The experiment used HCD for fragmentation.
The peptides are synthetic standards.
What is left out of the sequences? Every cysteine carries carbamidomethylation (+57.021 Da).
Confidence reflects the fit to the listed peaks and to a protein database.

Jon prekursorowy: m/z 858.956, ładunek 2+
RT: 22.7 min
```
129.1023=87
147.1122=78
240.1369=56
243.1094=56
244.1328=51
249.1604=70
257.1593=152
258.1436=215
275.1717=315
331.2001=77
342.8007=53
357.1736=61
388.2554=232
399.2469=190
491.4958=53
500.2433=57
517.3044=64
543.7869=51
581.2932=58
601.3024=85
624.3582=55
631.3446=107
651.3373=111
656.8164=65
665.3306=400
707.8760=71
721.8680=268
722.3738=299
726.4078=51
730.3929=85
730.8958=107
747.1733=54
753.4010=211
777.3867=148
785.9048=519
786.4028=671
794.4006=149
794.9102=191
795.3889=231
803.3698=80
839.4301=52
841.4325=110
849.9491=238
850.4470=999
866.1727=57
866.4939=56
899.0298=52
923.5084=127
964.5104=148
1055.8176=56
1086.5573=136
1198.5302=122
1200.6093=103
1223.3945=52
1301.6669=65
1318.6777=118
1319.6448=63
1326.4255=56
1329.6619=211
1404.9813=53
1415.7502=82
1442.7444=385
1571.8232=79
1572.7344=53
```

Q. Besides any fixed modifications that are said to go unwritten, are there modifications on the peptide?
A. Negative.

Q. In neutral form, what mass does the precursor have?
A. (m/z − 1.00728) × 2 = 1715.897 Da.

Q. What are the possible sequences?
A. RKNPQEGLYNELQK [confident, 99%]

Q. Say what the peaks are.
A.
- 850.4470: precursor-NH3 2+
- 786.4028: b13 2+ isotope
- 785.9048: b13 2+
- 665.3306: b11 2+
- 1442.7444: b12
- 275.1717: y2
- 722.3738: b12 2+ isotope
- 721.8680: b12 2+
- 849.9491: precursor-H2O 2+
- 388.2554: y3
- 258.1436: y2-NH3
- 753.4010: b6
- 1329.6619: b11
- 399.2469: b3
- 257.1593: y2-H2O
- 794.4006: y6
- 964.5104: y8
- 777.3867: y6-NH3
- 1086.5573: b9
- 923.5084: b8
- 1318.6777: y11
- 631.3446: y5
- 1200.6093: b10
- 129.1023: y1-H2O
- 147.1122: y1
- 1301.6669: a11
- 656.8164: b11-NH3 2+
- 517.3044: y4
- 624.3582: b5
- 543.7869: b9 2+